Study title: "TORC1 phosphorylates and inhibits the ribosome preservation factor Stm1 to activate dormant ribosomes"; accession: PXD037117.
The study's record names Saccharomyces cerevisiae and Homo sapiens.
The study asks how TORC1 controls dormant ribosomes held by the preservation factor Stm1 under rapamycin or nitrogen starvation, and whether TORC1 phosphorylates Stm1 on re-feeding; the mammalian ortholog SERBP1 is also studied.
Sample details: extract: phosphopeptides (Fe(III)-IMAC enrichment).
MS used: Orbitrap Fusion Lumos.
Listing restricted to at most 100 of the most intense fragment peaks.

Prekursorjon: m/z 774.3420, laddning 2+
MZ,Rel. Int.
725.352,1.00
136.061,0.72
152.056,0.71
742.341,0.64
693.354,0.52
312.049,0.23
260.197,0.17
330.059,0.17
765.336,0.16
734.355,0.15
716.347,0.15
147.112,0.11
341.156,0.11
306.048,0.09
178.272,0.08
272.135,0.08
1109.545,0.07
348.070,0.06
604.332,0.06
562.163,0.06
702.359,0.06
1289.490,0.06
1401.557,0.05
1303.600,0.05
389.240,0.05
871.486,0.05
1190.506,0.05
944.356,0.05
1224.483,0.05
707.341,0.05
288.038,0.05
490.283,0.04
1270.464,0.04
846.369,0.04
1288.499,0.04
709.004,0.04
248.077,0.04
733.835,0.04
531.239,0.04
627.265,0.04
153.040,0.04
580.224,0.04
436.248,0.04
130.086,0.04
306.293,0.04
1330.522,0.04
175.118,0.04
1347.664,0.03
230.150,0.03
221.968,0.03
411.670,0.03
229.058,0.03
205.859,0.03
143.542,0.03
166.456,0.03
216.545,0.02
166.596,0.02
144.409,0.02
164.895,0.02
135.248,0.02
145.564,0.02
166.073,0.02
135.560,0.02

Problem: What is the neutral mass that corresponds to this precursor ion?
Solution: With 1.00728 as the proton mass, (m/z − 1.00728) × 2 = 1546.669 Da.

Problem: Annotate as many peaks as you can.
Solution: y1 +K (147.112), y2 +L (260.197), y3 +E (389.240), y4 +T (490.283), y5 +N (604.332), y10 (1109.545), b2 +RD (272.135), b8 (944.356), b10 2+ +NT (580.224), b11 +E (1288.499), b12 +L (1401.557), y1-NH3 (130.086), b3-H3PO4 (341.156), b8-H3PO4 (846.369), b10-H3PO4 2+ (531.239), b11-H3PO4 (1190.506), b11-CH4SO (1224.483), b11-H2O (1270.464), b12-H3PO4 (1303.600), precursor-H3PO4 2+ (725.352), precursor-CH4SO 2+ (742.341), precursor-H2O 2+ (765.336), b11 13C (1289.490)

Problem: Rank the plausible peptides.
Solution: {"RDS[Phospho]GSTM[Oxidation]INTELK": 0.85, "RDSGS[Phospho]TM[Oxidation]INTELK": 0.05}

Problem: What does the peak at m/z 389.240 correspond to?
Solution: Ion: y3. m/z: 389.240. Corresponds to the last 3 residues (ELK), charge 1+.